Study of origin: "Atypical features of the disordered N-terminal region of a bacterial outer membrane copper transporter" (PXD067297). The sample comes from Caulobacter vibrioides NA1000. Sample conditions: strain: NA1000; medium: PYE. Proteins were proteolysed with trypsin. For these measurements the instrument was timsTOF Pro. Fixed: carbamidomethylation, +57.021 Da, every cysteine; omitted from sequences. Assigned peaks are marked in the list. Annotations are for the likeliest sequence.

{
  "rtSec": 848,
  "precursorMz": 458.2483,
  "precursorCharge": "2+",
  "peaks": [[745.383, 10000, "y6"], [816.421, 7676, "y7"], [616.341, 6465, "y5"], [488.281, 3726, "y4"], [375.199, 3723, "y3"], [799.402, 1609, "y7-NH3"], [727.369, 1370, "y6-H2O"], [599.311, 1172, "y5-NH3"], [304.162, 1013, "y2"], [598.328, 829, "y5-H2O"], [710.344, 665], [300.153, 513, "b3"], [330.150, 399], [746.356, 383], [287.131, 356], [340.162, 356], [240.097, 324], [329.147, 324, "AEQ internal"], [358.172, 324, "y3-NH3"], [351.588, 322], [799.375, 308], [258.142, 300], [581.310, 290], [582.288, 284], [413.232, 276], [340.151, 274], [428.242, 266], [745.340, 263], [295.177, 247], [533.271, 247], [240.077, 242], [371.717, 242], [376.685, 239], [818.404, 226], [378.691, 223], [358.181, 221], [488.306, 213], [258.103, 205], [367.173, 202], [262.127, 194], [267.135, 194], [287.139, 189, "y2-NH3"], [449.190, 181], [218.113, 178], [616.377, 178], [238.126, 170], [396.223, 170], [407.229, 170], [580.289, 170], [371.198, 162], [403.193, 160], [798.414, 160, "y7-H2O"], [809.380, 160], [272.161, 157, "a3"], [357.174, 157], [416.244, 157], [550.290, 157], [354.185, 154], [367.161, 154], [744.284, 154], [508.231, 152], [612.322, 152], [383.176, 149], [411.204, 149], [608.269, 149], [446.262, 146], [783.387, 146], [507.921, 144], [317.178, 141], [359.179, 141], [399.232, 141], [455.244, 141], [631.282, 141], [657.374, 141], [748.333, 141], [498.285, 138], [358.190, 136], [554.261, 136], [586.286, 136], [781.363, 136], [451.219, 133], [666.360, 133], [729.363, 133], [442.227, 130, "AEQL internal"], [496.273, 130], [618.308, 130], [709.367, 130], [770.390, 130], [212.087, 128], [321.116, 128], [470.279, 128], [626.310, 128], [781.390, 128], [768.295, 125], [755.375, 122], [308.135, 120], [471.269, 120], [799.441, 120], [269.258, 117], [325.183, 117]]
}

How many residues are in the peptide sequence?
Its length is 8 residues.

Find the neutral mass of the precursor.
914.482 Da, found by subtracting 1.00728 from the m/z and multiplying the difference by 2.

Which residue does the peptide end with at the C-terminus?
Arginine [R].

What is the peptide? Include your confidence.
{"VAEQLAER": "99%"}